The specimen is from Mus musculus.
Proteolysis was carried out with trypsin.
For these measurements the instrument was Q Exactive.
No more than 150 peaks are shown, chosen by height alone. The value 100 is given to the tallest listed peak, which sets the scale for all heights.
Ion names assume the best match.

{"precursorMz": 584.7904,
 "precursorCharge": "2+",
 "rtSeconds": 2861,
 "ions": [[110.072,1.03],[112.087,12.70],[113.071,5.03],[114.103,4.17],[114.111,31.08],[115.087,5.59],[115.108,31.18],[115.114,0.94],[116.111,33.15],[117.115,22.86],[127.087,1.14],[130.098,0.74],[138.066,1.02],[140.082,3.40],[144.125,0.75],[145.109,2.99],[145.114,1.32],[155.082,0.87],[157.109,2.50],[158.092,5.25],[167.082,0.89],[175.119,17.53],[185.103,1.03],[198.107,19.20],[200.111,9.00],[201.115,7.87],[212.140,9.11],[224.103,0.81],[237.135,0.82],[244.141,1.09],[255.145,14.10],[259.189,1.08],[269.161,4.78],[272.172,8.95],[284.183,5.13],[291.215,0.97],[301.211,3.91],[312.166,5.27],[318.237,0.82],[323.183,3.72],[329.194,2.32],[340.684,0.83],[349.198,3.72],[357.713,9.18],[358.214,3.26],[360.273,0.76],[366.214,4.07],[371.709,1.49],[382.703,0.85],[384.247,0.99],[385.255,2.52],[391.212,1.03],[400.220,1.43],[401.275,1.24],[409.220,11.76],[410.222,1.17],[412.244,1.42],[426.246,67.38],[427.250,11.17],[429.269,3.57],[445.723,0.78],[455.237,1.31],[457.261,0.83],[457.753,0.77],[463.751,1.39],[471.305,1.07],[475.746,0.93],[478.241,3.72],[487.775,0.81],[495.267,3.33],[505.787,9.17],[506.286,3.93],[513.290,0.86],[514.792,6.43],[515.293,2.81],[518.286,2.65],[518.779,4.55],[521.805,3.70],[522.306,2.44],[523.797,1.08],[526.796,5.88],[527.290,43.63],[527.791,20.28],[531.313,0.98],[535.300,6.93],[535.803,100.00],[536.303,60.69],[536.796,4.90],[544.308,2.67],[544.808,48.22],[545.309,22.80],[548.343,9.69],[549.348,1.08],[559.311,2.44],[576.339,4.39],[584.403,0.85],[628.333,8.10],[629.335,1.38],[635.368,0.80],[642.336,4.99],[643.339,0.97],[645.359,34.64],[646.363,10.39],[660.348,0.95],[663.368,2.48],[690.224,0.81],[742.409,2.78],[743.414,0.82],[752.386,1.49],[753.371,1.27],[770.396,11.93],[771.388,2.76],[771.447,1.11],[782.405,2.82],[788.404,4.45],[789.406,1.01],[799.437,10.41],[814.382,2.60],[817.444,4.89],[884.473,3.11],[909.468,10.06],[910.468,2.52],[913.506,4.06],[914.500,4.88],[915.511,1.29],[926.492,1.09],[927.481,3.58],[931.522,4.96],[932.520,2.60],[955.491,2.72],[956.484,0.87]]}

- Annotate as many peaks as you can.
  - 175.119: y1 +R
- 272.172: y2 +P
- 329.194: y3 +G
- 426.246: y4 +P
- 301.211: b1 +(+144.10)-R
- 429.269: b2 +Q
- 576.339: b3 +F
- 157.109: y1-H2O
- 158.092: y1-NH3
- 255.145: y2-NH3
- 312.166: y3-NH3
- 409.220: y4-NH3
- 495.267: y5-H3PO4
- 642.336: y6-H3PO4
- 770.396: y7-H3PO4
- 412.244: b2-NH3
- 559.311: b3-NH3
- 645.359: b4-H3PO4
- 323.183: b4-H3PO4(2+)
- 742.409: b5-H3PO4
- 371.709: b5-H3PO4(2+)
- 799.437: b6-H3PO4
- 400.220: b6-H3PO4(2+)
- 401.275: a2
- 548.343: a3
- 535.803: precursor-H3PO4(2+)
- 127.087: int(PG-CO)
- 155.082: int(PG)
- 112.087: imm R-NH3
- 145.109: cleaved tag
- 114.103: reporter ion
- 114.111: reporter ion
- 115.108: reporter ion
- 115.114: reporter ion
- 116.111: reporter ion
- 117.115: reporter ion
- 410.222: y4-NH3 M+1
- 427.250: y4 M+1
- 536.303: precursor-H3PO4(2+) M+1
- 549.348: a3 M+1
- 643.339: y6-H3PO4 M+1
- 646.363: b4-H3PO4 M+1
- 743.414: b5-H3PO4 M+1

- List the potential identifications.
  (+144.10)-RQFS(+79.97)PGPR
Conf.: 99%